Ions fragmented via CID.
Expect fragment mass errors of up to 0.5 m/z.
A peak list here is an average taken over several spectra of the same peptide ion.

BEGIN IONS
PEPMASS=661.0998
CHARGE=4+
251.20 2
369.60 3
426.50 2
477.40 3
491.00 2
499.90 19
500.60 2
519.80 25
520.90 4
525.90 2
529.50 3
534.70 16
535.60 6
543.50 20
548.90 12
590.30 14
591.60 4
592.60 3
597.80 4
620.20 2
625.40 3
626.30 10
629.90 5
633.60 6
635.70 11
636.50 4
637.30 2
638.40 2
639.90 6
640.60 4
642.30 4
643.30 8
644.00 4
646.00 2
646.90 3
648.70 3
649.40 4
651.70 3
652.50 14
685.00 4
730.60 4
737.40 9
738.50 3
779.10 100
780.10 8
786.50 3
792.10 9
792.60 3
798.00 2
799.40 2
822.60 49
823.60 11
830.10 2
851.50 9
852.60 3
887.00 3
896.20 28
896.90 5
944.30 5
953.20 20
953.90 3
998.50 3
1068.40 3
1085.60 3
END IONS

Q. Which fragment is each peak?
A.
- 251.20: b2
- 477.40: b4
- 499.90: b8++
- 519.80: y13+++
- 543.50: b9++
- 548.90: y14+++
- 590.30: b5
- 635.70: y16+++
- 737.40: b6
- 738.50: b6 isotope
- 779.10: y13++
- 786.50: b13++
- 822.60: y14++
- 851.50: b7
- 852.60: b7 isotope
- 896.20: y15++
- 953.20: y16++
- 998.50: b8
- 1085.60: b9

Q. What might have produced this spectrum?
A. HLPELFNFSPFELSIRPDLNQK, near certain

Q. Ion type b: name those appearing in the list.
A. b2, b4, b5, b6, b7, b8, b9 and b13.